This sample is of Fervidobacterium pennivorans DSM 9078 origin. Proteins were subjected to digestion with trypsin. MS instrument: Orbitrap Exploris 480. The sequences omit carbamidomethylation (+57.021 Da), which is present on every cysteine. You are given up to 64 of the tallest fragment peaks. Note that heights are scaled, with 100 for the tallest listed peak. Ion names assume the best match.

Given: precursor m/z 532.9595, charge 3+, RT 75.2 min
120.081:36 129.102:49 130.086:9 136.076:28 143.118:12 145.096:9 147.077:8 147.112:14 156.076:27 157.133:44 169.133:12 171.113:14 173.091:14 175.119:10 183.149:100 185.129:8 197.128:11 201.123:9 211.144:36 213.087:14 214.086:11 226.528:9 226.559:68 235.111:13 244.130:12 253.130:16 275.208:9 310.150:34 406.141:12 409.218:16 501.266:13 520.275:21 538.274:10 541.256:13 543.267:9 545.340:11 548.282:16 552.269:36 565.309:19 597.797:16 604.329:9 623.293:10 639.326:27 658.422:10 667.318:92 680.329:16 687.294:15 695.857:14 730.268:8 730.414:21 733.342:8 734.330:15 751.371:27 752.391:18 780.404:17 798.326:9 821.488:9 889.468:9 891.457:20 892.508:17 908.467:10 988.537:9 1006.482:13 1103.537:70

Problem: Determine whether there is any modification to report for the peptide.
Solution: No, none.

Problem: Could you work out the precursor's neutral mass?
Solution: (m/z − 1.00728) × 3 = 1595.857 Da.

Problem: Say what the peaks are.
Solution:
129.102: y1-H2O
130.086: y1-NH3
143.118: a2
147.112: y1
171.113: b2
275.208: y2
543.267: y9-H2O^2+
552.269: y9^2+
604.329: y5
891.457: y7
1006.482: y8
1103.537: y9

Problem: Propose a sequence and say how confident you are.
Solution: LGIPIPDTWDDVKK (confident)

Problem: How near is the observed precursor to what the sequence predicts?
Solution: The m/z calculates to 532.9592, so the error is +0.5 ppm.

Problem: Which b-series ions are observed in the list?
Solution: b2.